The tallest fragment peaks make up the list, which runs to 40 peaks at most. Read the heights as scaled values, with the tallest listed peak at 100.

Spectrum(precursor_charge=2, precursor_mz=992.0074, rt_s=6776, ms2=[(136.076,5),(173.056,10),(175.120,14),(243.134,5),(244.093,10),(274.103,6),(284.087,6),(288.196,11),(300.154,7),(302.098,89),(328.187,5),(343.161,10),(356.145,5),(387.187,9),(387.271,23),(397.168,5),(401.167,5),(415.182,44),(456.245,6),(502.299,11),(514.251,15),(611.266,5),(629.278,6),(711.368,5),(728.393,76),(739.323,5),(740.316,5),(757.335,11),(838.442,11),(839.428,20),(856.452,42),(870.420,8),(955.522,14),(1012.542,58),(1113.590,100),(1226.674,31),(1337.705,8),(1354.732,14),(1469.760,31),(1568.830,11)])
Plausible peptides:
  N(+0.98)GEIVDQITGVQPEDVIR (almost certain)
Mods: deamidation on N1
Theoretical neutral mass: 1981.9956 Da
Error: +2.3 ppm
Explained intensity: 97%
Bonds covered: 14 of 17
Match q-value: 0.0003
Precursor neutral mass: 1982.000 Da
Ion assignments:
1113.590	y10
302.098	b3
728.393	y6
1012.542	y9
415.182	b4
856.452	y7
1226.674	y11
1469.760	y13
387.271	y3
839.428	y7-NH3
514.251	b5
1354.732	y12
955.522	y8
175.120	y1
1568.830	y14
838.442	y7-H2O
757.335	b7
502.299	y4
173.056	b2
343.161	VDQ internal
244.093	DQ internal
387.187	a4
870.420	b8
1337.705	y12-NH3
300.154	GEI internal
456.245	IVDQ internal
629.278	b6
284.087	b3-H2O
274.103	a3
397.168	b4-H2O
711.368	y6-NH3
739.323	b7-H2O
243.134	EI internal
740.316	b7-NH3
328.187	IVD internal
611.266	b6-H2O

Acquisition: Organism of origin: Helicobacter cinaedi CCUG 18818 = ATCC BAA-847. The sample: strain: ATCC BAA-847. Proteolysis: trypsin. Measurements were performed with Q Exactive HF as the instrument.